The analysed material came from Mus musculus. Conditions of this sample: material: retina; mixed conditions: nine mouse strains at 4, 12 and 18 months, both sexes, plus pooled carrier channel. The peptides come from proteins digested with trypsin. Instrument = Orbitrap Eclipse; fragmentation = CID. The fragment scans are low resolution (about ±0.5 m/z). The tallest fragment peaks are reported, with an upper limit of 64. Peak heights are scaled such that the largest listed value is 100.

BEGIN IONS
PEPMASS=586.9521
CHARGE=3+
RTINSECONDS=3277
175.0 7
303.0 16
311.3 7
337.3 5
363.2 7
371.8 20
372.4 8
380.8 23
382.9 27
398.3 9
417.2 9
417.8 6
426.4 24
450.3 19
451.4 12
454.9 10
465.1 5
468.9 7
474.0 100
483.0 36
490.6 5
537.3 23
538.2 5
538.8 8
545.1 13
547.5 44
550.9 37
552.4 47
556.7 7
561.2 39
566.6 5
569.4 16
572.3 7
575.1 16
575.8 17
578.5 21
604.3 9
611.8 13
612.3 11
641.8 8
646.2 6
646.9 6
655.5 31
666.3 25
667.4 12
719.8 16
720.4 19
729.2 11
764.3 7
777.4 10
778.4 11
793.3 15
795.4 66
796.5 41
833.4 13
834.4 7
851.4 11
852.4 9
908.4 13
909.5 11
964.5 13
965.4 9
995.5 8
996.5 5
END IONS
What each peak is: 175.0 = y1+, 303.0 = y2+, 450.3 = y3+, 537.3 = y4+, 666.3 = y5+, 795.4 = y6+, 398.3 = y6++, 908.4 = y7+, 454.9 = y7++, 995.5 = y8+, 578.5 = y9++, 604.3 = b3+, 764.3 = b4+, 851.4 = b5+, 964.5 = b6+, 483.0 = b6++, 547.5 = b7++, 611.8 = b8++, 655.5 = b9++, 778.4 = y6-NH3+, 569.4 = y9-H2O++, 833.4 = b5-H2O+, 474.0 = b6-H2O++, 646.2 = b9-H2O++, 538.2 = y4+ iso1, 667.4 = y5+ iso1, 796.5 = y6+ iso1, 965.4 = b6+ iso1, 996.5 = y8+ iso1
Hits:
  [+304.2071]-NANC[+57.0215]SIEESFQR: 99%
Molecular formula: C66[13C]7H116N20[15N]2O26S
Precursor error: +1.0 ppm
Explained intensity: 55%
Backbone bonds with an ion: 9 of 11
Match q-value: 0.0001
Order taken from the database: N1-N3